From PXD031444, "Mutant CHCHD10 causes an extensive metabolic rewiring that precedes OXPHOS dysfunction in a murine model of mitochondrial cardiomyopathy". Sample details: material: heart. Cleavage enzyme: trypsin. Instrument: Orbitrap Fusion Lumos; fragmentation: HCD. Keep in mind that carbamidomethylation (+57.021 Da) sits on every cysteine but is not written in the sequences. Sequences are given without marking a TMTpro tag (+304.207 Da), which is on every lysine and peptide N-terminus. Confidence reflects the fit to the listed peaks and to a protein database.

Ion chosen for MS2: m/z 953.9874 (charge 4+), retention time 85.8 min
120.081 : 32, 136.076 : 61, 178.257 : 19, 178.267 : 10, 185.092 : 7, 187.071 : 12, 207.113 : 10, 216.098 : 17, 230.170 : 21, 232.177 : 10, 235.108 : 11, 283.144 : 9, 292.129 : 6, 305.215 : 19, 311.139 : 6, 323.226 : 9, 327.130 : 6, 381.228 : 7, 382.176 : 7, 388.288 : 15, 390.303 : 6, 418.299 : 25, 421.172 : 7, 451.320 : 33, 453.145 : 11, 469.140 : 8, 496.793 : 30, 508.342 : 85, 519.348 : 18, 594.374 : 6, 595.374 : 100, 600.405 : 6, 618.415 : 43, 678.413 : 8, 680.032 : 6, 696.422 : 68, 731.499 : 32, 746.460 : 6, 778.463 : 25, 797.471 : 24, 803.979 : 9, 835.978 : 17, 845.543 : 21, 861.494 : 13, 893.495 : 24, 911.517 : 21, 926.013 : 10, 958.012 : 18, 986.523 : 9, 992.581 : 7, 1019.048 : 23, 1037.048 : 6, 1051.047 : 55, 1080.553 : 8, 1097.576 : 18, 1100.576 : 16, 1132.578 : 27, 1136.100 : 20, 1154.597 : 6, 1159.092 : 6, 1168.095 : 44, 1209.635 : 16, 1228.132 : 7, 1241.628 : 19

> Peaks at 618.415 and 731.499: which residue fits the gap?
With a residue mass of 113.084, leucine or isoleucine (L/I) matches the gap of 113.084.

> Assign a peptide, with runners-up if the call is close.
LTVLNM[+15.9949]MKDDEGEYAFYAGENTTSGK
Estimated confidence: 98%
Lower-ranked matches: -

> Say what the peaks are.
- 451.320: y1
- 508.342: y2
- 595.374: y3
- 696.422: y4
- 797.471: y5
- 911.517: y6
- 1097.576: y8
- 418.299: b1
- 519.348: b2
- 618.415: b3
- 731.499: b4
- 845.543: b5
- 992.581: b6
- 778.463: b8 2+
- 835.978: b9 2+
- 893.495: b10 2+
- 958.012: b11 2+
- 986.523: b12 2+
- 1051.047: b13 2+
- 1132.578: b14 2+
- 1168.095: b15 2+
- 1241.628: b16 2+
- 678.413: y4-H2O
- 1080.553: y8-NH3
- 600.405: b3-H2O
- 1159.092: b15-H2O 2+
- 390.303: a1
- 187.071: EG internal
- 207.113: YA-CO internal
- 216.098: NT internal
- 235.108: YA internal
- 283.144: FY-CO internal
- 292.129: YAG internal
- 311.139: FY internal
- 382.176: YAF internal
- 421.172: GEYA internal
- 120.081: immonium F
- 136.076: immonium Y
- 305.215: cleaved tag

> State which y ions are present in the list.
y1, y2, y3, y4, y5, y6 and y8.